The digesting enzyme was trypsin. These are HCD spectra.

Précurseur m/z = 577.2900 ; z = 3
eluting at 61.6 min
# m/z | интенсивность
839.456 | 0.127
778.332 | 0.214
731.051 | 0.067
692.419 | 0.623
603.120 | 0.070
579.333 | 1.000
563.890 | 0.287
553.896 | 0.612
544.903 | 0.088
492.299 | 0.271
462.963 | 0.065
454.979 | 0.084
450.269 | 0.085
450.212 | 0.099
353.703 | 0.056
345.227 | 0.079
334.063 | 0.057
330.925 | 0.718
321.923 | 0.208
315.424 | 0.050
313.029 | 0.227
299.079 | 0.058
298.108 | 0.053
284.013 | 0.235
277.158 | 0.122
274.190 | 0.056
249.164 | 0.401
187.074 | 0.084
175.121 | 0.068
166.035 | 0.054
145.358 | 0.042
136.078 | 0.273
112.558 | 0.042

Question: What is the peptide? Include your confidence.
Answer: {"LYEGEADIM[Oxidation]ISFAVR": "99%"}

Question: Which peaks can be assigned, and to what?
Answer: [(136.08, "immonium Y"), (175.12, "y1"), (187.07, "int EG"), (249.16, "a2"), (274.19, "y2"), (277.16, "b2"), (345.23, "y3"), (492.30, "y4"), (579.33, "y5"), (692.42, "y6"), (778.33, "b7"), (839.46, "y7")]